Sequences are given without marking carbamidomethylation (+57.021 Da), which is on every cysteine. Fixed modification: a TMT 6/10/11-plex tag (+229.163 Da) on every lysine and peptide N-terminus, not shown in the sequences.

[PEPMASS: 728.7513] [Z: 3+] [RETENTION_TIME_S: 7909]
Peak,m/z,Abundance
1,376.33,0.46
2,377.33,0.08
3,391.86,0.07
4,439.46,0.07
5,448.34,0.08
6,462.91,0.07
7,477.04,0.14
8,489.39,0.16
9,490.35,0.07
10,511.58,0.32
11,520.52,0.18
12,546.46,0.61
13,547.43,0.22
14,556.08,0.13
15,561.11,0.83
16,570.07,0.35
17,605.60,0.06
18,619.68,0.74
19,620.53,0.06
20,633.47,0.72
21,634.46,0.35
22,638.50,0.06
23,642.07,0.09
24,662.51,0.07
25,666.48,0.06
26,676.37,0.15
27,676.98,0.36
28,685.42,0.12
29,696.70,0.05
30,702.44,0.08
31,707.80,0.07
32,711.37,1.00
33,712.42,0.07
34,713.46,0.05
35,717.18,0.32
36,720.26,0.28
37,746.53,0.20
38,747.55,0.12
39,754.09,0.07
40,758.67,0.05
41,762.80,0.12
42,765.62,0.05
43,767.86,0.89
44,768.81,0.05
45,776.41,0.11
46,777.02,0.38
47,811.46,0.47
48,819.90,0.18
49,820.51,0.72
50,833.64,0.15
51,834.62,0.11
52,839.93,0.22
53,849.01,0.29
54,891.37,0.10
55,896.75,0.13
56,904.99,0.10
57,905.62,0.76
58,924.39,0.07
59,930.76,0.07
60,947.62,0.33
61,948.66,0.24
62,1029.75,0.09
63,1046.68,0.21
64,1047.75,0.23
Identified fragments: 376.33 y1; 377.33 y1 isotope; 391.86 b6(2+); 448.34 b7(2+); 477.04 b8(2+); 489.39 y2; 520.52 b9(2+); 546.46 y3; 547.43 y3 isotope; 570.07 b10(2+); 619.68 b11(2+); 633.47 y4; 634.46 y4 isotope; 638.50 b4; 676.37 b12(2+); 720.26 b13(2+); 746.53 y5; 747.55 y5 isotope; 776.41 b14(2+); 819.90 b15(2+); 833.64 y6; 891.37 y16(2+); 904.99 b17(2+); 947.62 y7; 948.66 y7 isotope; 1029.75 y8-NH3; 1046.68 y8
Call: SSPHGSLGSVVNSLSGLK
Estimated confidence: 99%
Modifications: only the fixed ones | Molecular formula: C89[13C]8H164N24[15N]2O30 | Monoisotopic mass: 2183.2316 Da | Precursor mass error: +0.2 ppm | Explained intensity: 43% | Bond coverage: 14 of 17 | Organism: Homo sapiens | Residues the ladder does not order: S1-S2, P3-H4, G5-S6

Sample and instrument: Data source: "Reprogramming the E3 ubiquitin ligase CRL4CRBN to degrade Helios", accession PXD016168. The sample was obtained from Homo sapiens. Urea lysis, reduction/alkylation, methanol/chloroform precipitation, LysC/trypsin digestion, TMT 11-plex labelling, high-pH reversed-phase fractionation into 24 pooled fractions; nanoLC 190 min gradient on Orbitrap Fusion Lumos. Sample details: run type: fraction series; strain: Jurkat; material: cells; health: T-cell acute lymphoblastic leukemia cell line; time: 4 hours; tmt channels: vehicle (DMSO) x3, ALV1 1 µM, ALV2 1 µM; fraction: 17. The digestion used trypsin. Fragmentation: CID; instrument: Orbitrap Fusion Lumos. Fragment masses are of low resolution, good to about 0.5 m/z.